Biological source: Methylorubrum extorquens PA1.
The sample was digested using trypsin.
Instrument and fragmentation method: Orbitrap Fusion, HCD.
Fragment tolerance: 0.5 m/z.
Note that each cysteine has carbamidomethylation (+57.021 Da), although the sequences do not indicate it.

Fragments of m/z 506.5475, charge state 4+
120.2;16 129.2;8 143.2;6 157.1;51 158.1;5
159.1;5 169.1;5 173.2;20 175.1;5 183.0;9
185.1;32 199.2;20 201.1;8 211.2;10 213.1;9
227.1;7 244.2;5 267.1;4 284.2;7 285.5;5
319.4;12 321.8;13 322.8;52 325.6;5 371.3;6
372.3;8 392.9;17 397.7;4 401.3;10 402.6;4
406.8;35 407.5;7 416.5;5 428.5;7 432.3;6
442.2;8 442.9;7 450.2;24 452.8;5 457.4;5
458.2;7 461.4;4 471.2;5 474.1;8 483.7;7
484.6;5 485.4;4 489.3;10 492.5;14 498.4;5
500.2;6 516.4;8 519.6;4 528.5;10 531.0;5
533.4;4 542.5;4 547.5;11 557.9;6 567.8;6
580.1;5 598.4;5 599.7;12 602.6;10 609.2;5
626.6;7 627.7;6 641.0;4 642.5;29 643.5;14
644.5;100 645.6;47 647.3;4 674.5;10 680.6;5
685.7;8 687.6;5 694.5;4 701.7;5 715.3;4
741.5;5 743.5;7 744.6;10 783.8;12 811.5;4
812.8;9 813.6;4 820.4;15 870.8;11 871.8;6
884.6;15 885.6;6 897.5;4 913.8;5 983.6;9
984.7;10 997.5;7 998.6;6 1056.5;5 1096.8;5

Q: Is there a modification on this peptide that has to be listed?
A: No, none.

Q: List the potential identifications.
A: ALVTSLRPEAEIVPFRPK (prob. 0.99)

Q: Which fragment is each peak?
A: imm(F) 120.2 | y(1)-H2O 129.2 | a(2) 157.1 | b(2) 185.1 | y(2) 244.2 | b(3) 284.2 | y(5)++ 322.8 | y(4) 547.5 | b(12)++ 641.0 | y(5) 644.5 | y(5) isotope 645.6 | b(7) 741.5 | y(6) 743.5 | b(15)++ 812.8 | y(14)++ or b(8)-H2O 820.4 | y(15)++ 870.8

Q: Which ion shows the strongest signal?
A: It is y(5) at m/z 644.5: the last 5 residues (PFRPK), charge 1+.

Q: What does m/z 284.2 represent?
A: The annotation at m/z 284.2 is b(3), which stands for the first 3 residues (ALV), charge 1+.

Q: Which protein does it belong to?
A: histidine kinase (KEC54_18515, A0AAX3WEN0), residues 659 to 676 (shared; other genes: 2).

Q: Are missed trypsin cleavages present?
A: The peptide contains none.